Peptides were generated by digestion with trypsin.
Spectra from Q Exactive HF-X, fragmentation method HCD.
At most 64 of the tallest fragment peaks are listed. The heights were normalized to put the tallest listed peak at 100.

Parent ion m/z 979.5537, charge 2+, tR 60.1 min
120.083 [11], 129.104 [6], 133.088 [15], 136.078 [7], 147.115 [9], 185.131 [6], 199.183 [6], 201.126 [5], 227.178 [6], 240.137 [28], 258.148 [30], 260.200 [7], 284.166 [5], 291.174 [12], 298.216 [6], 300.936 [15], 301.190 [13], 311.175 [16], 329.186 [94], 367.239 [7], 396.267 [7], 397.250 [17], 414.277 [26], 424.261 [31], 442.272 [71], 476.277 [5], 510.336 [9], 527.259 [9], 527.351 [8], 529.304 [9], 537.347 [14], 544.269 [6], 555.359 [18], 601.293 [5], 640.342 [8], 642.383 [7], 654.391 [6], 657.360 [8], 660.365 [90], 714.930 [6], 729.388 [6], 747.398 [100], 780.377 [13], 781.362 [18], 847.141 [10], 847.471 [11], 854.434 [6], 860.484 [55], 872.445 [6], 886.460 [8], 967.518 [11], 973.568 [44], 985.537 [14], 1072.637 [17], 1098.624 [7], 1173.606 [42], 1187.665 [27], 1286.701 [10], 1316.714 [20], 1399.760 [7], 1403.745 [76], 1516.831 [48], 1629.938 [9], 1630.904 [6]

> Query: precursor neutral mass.
1957.093 Da, the result of (m/z minus 1.00728) times 2.

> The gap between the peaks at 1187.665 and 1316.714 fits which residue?
Difference 129.049, in line with glutamate (E) (residue mass 129.043).

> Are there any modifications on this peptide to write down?
Nope.

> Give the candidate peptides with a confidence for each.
{"GSLAIISEDVILSPSSELK": "99%"}

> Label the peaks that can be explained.
- y1-H2O, 129.104
- y1, 147.115
- int. LA, 185.131
- int. II-CO, 199.183
- int. SL, 201.126
- int. II, 227.178
- b3-H2O, 240.137
- b3, 258.148
- y2, 260.200
- int. LAI, 298.216
- a4, 301.190
- b4-H2O, 311.175
- b4, 329.186
- a5, 414.277
- b5-H2O, 424.261
- b5, 442.272
- y4, 476.277
- b6-H2O, 537.347
- b6, 555.359
- y6, 660.365
- y7-H2O, 729.388
- y7, 747.398
- y8, 860.484
- b9, 886.460
- b10-H2O, 967.518
- y9, 973.568
- b10, 985.537
- y10, 1072.637
- b11, 1098.624
- y11, 1187.665
- y12, 1316.714
- y13, 1403.745
- y14, 1516.831

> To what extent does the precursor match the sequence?
The calculated m/z equals 979.5382; accordingly, the error equals +15.8 ppm.

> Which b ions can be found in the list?
b3, b4, b5, b6, b9, b10 and b11.

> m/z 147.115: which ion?
m/z 147.115 represents y1, namely the last residue (K), charge 1+.

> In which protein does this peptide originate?
Accessory Sec system protein Asp3 (asp3, A0A9Q3SWR1, Leuconostoc gasicomitatum), residues 255 to 273 (shared; other genes: 1).